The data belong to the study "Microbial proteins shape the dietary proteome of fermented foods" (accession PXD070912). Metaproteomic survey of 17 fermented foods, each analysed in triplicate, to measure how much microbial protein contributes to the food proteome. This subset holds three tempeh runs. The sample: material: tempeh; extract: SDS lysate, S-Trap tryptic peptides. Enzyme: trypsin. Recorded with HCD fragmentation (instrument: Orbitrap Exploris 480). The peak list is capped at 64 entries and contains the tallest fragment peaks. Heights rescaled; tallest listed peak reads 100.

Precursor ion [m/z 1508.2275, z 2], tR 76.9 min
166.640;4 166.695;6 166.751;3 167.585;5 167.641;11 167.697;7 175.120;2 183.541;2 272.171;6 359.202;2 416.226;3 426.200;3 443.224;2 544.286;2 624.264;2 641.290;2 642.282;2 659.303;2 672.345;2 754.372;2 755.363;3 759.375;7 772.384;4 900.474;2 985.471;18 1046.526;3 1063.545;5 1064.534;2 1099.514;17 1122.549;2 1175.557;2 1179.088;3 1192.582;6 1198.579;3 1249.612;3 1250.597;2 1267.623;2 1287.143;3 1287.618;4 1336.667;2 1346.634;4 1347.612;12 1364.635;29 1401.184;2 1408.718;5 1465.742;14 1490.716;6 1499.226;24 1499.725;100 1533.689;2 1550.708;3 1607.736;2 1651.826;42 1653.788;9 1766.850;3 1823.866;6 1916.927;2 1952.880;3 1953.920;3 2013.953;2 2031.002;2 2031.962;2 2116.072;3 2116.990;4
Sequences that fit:
  QSQVSELKYEGN[Deamidated]WGPLVNPESQQGSPR: 0.99
PTMs: deamidation on N12; Molecular formula: C130H199N37O46; Error: +1.1 ppm; Matched intensity: 82%; Bond coverage: 22 of 26; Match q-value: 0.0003; Observed mass: 3014.440 Da; Order not shown by the fragments: Q1-Q3, S5-E6, P15-L16
Matched peaks: 175.120 -> y1 | 272.171 -> y2 | 359.202 -> y3 | 416.226 -> y4 | 426.200 -> b4-NH3 | 443.224 -> b4 | 544.286 -> y5 | 641.290 -> b6-H2O | 642.282 -> b6-NH3 | 659.303 -> b6 | 672.345 -> y6 | 754.372 -> b7-H2O | 755.363 -> b7-NH3 | 759.375 -> y7 | 772.384 -> b7 | 900.474 -> b8 | 985.471 -> y9 | 1046.526 -> b9-NH3 | 1063.545 -> b9 | 1064.534 -> b19++ | 1099.514 -> y10 | 1122.549 -> y20++ | 1175.557 -> b10-NH3 | 1179.088 -> y21++ | 1192.582 -> b10 | 1198.579 -> y11 | 1249.612 -> b11 | 1336.667 -> y24++ | 1346.634 -> b12-H2O | 1347.612 -> b12-NH3 | 1364.635 -> b12 | 1408.718 -> y13 | 1465.742 -> y14 | 1499.226 -> precursor-H2O++ | 1499.725 -> precursor-NH3++ | 1533.689 -> b13-NH3 | 1550.708 -> b13 | 1607.736 -> b14 | 1651.826 -> y15 | 1766.850 -> y16 | 1823.866 -> y17 | 1916.927 -> b17 | 1952.880 -> y18 | 2013.953 -> b18-NH3 | 2031.002 -> b18